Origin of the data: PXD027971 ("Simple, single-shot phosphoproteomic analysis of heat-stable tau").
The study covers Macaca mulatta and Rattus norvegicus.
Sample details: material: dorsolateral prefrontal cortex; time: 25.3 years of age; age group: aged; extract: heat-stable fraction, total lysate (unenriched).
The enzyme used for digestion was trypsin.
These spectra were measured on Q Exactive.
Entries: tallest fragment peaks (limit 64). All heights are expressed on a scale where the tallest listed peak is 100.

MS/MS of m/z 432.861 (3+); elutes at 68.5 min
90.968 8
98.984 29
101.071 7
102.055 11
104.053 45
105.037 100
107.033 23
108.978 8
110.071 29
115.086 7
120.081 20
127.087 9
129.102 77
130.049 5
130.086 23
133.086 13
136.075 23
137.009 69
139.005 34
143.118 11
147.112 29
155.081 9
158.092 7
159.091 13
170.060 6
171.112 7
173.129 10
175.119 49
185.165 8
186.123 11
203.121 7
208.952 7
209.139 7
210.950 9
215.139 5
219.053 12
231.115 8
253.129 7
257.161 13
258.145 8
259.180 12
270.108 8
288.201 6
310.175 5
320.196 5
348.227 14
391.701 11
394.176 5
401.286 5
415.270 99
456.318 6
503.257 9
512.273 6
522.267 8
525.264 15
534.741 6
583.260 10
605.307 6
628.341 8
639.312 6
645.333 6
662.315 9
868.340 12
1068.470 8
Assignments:
147.112,y1 +K
310.175,y2 +Y
525.264,y4 +SQ
1068.470,y9
534.741,y9(2+)
583.260,y10(2+) +P
129.102,y1-H2O
130.086,y1-NH3
270.108,int(PGD)
101.071,imm. Q
104.053,imm. M
110.071,imm. H
120.081,imm. F
136.075,imm. Y
First choice: MPGDSFHSQYK (0.99)
Modifications: none
Formula: C57H81N15O18S
Explained intensity: 28%
Species: Macaca mulatta
Neutral mass: 1295.561 Da
Residues the ladder does not order: G3-H7, S8-Q9